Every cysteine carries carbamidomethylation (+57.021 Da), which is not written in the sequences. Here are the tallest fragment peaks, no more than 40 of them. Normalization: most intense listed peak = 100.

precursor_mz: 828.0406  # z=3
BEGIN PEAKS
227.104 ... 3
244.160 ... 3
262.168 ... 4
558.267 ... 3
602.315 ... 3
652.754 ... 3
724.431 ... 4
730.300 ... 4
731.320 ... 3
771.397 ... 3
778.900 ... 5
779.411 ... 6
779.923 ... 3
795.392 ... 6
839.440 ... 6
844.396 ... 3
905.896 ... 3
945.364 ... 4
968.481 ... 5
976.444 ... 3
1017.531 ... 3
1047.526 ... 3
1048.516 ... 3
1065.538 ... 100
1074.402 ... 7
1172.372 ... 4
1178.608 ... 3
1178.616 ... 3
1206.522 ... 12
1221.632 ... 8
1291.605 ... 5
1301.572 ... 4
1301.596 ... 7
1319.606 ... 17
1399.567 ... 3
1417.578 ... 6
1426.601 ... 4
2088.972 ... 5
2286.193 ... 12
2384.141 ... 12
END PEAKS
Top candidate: LS(+79.97)GR(+6.02)S(+79.97)CSEEK(+4.03)IPEDGSLNTTK(+4.03) 30%; alternatively LS(+79.97)GR(+6.02)SCS(+79.97)EEK(+4.03)IPEDGSLNTTK(+4.03) 30%; alternatively LSGR(+6.02)S(+79.97)CS(+79.97)EEK(+4.03)IPEDGSLNTTK(+4.03) 30%
Localization is not certain.
Species: Homo sapiens; Measured neutral mass: 2481.100 Da
Assignments for the leading candidate:
internal PE 227.104
internal EK(+4.03)-H2O 244.160
internal EK(+4.03) 262.168
b10^2 652.754
y8 839.440
b8-H3PO4 945.364
y9 968.481
y10-H2O 1047.526
y10-NH3 1048.516
y10 1065.538
b9-H3PO4 1074.402
b9 1172.372
y11 1178.616
b10-H3PO4 1206.522
b11-H3PO4 1319.606
b11-H2O 1399.567
b11 1417.578

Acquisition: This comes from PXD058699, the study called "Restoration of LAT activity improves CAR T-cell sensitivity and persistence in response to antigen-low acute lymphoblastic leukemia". The sample material stems from Homo sapiens. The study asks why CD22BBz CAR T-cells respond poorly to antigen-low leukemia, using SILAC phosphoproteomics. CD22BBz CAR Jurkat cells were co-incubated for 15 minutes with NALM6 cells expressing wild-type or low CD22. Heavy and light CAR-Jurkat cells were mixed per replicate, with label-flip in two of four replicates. enzyme=trypsin. Which instrument? Q Exactive HF-X. The software merged each recognised isotope cluster into one peak at charge 1.